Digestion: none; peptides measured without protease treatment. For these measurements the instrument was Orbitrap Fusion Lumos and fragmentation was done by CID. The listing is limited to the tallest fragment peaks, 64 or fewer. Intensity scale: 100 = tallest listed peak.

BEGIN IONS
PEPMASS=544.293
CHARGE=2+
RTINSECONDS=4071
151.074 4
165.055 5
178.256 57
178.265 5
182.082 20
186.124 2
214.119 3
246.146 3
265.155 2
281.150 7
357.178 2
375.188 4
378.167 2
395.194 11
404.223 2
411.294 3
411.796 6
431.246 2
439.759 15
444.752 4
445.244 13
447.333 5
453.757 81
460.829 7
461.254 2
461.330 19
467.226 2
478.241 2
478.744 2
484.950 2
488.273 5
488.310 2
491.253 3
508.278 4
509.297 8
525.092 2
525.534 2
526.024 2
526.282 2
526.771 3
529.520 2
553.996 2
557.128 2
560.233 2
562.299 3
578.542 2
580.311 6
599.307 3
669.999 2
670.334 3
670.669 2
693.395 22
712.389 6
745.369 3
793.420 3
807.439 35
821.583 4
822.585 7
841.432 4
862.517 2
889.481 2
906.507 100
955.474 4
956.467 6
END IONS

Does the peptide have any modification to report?
No.

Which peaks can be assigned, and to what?
y1 182.082
int NV-CO 186.124
int NV 214.119
y2 281.150
y3-NH3 378.167
y3 395.194
b7^2 404.223
b8-H2O^2 444.752
b8-NH3^2 445.244
b8^2 453.757
b4 467.226
y4-NH3 491.253
y4 508.278
b5-H2O 562.299
b5 580.311
b6 693.395
b7 807.439
b8-NH3 889.481
b8 906.507

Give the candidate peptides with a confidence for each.
DHLTLLNVY [confident]

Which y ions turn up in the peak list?
y1, y2, y3 and y4.

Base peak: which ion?
What appears at m/z 906.507 is b8, namely the first 8 residues (DHLTLLNV), charge 1+.

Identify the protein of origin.
ATP-dependent RNA helicase DHX15 (DHX15, O43143), residues 623 to 631.